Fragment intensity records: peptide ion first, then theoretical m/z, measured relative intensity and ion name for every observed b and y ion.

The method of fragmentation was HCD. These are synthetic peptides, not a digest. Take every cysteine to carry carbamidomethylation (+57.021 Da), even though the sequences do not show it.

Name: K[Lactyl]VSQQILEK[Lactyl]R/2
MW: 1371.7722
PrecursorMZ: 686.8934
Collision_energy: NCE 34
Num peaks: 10
175.119 25 y1
300.192 18 b2
375.235 15 y2
387.224 8 b3
504.278 10 y3
617.362 21 y4
730.446 17 y5
858.504 19 y6
986.563 12 y7
1073.595 100 y8

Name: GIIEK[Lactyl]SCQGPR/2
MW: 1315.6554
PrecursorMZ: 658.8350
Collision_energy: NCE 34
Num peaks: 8
171.113 76 b2
175.119 32 y1
272.172 34 y2
284.197 52 b3
329.193 100 y3
413.239 11 b4
457.252 46 y4
613.356 7 b5

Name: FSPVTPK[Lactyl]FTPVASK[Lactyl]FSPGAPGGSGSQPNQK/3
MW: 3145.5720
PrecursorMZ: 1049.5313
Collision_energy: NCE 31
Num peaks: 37
147.113 57 y1
275.171 68 y2
332.160 28 b3
389.214 14 y3
486.267 57 y4
528.757 35 y11^2
532.277 38 b5
539.284 100 b9^2
564.276 27 y12^2
614.326 23 y5
629.329 10 b6
641.313 77 y14^2
672.864 4 b12^2
684.829 19 y15^2
758.379 23 y7
829.445 20 b7
902.433 2 y9
933.488 22 b16^2
937.456 6 y19^2
959.454 17 y10
976.514 24 b8
982.014 2 b17^2
1035.516 32 y21^2
1056.507 95 y11
1077.562 6 b9
1127.544 1 y12
1151.591 2 b22^2
1184.565 7 y13
1259.632 3 y24^2
1273.683 13 b11
1281.618 43 y14
1344.720 7 b12
1358.682 1 y26^2
1368.650 22 y15
1431.752 10 b13
1515.719 18 y16
1972.972 2 y20

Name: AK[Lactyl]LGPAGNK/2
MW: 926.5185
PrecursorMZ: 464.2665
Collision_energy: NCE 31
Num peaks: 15
147.113 36 y1
195.111 1 y4^2
243.637 2 y5^2
261.156 7 y2
272.160 85 b2
318.177 9 y3
385.245 7 b3
389.214 4 y4
428.748 11 y8^2
442.266 2 b4
486.267 16 y5
543.289 72 y6
656.373 100 y7
667.377 1 b7
856.489 2 y8

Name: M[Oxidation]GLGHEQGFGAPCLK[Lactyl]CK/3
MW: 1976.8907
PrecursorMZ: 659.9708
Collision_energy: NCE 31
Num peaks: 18
147.113 100 y1
205.064 10 b2
318.148 17 b3
375.170 3 b4
413.679 30 b8^2
487.213 20 b9^2
512.229 22 b5
515.724 39 b10^2
551.243 5 b11^2
641.271 13 b6
669.321 2 y11^2
769.330 13 b7
802.371 3 y13^2
826.351 32 b8
887.424 1 y15^2
973.420 10 b9
1030.441 27 b10
1101.478 34 b11

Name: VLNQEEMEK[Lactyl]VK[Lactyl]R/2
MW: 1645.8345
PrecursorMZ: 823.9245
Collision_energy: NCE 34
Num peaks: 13
175.119 100 y1
213.160 12 b2
327.203 27 b3
455.261 9 b4
474.303 12 y3
584.304 12 b5
674.420 15 y4
803.462 10 y5
934.503 17 y6
1063.545 13 y7
1192.588 38 y8
1320.646 14 y9
1434.689 11 y10

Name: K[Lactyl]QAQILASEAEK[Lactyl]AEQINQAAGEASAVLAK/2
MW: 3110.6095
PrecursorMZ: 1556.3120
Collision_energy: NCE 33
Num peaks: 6
329.182 100 b2
400.219 79 b3
528.278 94 b4
641.362 90 b5
845.473 85 y9
916.510 69 y10

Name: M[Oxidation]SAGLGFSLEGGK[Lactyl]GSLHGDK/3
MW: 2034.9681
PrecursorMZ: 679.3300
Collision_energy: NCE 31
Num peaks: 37
147.113 48 y1
228.614 1 y4^2
235.075 66 b2
262.140 28 y2
306.112 33 b3
319.161 90 y3
357.182 24 y7^2
363.133 18 b4
456.220 43 y4
457.241 30 y8^2
476.217 23 b5
485.751 22 y9^2
514.262 24 y10^2
533.239 10 b6
569.304 14 y5
578.783 11 y11^2
656.336 23 y6
678.841 88 y13^2
713.358 78 y7
752.376 11 y14^2
767.339 5 b8
780.886 45 y15^2
837.428 5 y16^2
859.414 8 b17^2
865.939 18 y17^2
880.423 5 b9
901.458 15 y18^2
913.474 4 y8
944.974 5 y19^2
945.439 11 b19^2
970.495 19 y9
1009.466 4 b10
1027.517 100 y10
1156.559 46 y11
1269.643 15 y12
1356.675 11 y13
1560.765 6 y15

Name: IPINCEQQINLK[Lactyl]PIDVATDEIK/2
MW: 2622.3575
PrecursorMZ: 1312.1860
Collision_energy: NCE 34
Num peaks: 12
147.113 7 y1
211.144 16 b2
260.197 9 y2
438.271 8 b4
504.266 8 y4
605.314 21 y5
676.351 20 y6
775.420 25 y7
890.447 26 y8
1100.583 100 y10
1300.699 26 y11
1527.826 16 y13

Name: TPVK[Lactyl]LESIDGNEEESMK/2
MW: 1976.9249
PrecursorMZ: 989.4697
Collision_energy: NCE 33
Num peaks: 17
147.113 27 y1
199.108 51 b2
278.153 12 y2
298.176 63 b3
365.185 23 y3
494.228 31 y4
498.292 100 b4
611.376 54 b5
623.271 15 y5
740.419 15 b6
923.378 66 y8
1038.404 60 y9
1151.489 25 y10
1238.521 75 y11
1367.563 86 y12
1480.647 62 y13
1680.763 27 y14

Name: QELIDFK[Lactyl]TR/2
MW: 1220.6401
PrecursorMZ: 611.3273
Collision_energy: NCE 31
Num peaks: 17
175.119 18 y1
258.108 23 b2
276.167 13 y2
369.693 1 y5^2
371.193 11 b3
426.235 1 y6^2
476.283 18 y3
482.777 1 y7^2
599.304 1 b5
623.351 41 y4
738.378 100 y5
746.372 1 b6
851.462 36 y6
946.488 1 b7
964.546 38 y7
1047.536 1 b8
1093.589 4 y8

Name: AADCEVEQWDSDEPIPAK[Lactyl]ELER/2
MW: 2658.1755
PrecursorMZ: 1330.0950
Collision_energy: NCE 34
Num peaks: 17
143.081 4 b2
175.119 23 y1
258.108 12 b3
304.162 5 y2
417.246 11 y3
418.139 2 b4
546.288 10 y4
746.404 9 y5
817.441 3 y6
914.494 100 y7
1027.578 2 y8
1124.631 41 y9
1253.674 22 y10
1368.701 4 y11
1455.733 15 y12
1570.760 14 y13
1756.839 8 y14